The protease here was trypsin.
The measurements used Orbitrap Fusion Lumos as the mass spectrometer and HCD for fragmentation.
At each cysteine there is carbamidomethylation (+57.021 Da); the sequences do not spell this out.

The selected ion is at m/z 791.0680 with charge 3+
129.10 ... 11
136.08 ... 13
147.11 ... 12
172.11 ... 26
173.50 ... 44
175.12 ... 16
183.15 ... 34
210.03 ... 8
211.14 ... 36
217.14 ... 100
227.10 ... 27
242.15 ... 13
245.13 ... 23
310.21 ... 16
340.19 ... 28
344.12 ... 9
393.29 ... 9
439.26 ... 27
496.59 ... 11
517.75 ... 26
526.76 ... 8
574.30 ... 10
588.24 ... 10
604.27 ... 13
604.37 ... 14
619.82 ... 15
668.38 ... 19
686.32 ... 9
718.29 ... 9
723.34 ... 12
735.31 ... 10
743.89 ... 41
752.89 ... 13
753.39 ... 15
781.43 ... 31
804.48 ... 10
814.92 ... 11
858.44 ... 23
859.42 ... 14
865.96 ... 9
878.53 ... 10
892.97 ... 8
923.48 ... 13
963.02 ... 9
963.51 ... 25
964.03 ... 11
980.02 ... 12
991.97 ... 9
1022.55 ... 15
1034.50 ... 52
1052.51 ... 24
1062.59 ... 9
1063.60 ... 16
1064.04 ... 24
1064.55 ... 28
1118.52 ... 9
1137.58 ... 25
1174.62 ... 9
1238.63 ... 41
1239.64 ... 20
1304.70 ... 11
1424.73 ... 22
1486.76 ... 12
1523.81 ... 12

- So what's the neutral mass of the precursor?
  2370.182 Da. Working: subtract the proton mass 1.00728 from the m/z, then multiply by 3.

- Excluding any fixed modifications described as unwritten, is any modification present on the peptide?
  Yes. Modification entry: deamidation on N13.

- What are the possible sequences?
    MLGGNDFLVSVTN(+0.98)SMTVSELKK	0.98

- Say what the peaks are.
  129.10 y1-H2O, 147.11 y1, 217.14 a2, 245.13 b2, 344.12 internal GGND, 588.24 b6, 604.37 y5, 619.82 y11^2+, 718.29 b7-NH3, 735.31 b7, 753.39 y14-H2O^2+, 804.48 y7, 1022.55 y9, 1034.50 b10, 1064.04 y20^2+, 1137.58 y10, 1238.63 y11, 1424.73 y13, 1523.81 y14

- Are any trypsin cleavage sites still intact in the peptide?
  1, namely after K21.